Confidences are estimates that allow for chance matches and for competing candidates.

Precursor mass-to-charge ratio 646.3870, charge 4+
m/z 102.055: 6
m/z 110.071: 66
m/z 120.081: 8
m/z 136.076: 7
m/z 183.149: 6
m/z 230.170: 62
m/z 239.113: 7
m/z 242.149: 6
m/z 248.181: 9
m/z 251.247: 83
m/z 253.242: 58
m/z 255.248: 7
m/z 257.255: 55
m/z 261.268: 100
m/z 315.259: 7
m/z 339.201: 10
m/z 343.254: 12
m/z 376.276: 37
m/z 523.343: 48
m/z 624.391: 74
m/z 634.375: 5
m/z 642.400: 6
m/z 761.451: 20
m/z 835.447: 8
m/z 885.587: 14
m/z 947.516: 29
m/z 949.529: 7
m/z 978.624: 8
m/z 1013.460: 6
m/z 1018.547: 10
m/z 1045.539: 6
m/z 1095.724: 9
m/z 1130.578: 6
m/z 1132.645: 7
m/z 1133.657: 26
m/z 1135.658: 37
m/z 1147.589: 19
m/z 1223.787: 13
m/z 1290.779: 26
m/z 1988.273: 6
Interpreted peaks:
m/z 376.276: y1
m/z 523.343: y2
m/z 624.391: y3
m/z 761.451: y4
m/z 947.516: y6
m/z 1018.547: y7
m/z 1147.589: y8
m/z 343.254: b1
m/z 885.587: b4
m/z 1095.724: b6
m/z 1223.787: b7
m/z 1130.578: y8-NH3
m/z 315.259: a1
m/z 339.201: internal QPI
m/z 102.055: imm E
m/z 110.071: imm H
m/z 120.081: imm F
m/z 230.170: whole tag
Possible peptides:
- [TMT6plex]-LK[TMT6plex]GQPIQIVEAGEHTFK[TMT6plex]	0.99
Mass error: -0.4 ppm | Cleavages seen: 11 of 16 | From protein: Atlastin (MGAL_10B030732, A0A8B6CTY3) | Observed mass: 2581.519 Da

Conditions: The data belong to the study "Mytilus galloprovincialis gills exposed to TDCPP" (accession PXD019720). This one is from Mytilus galloprovincialis. Protease used: trypsin. Acquisition was done on LTQ Orbitrap Elite.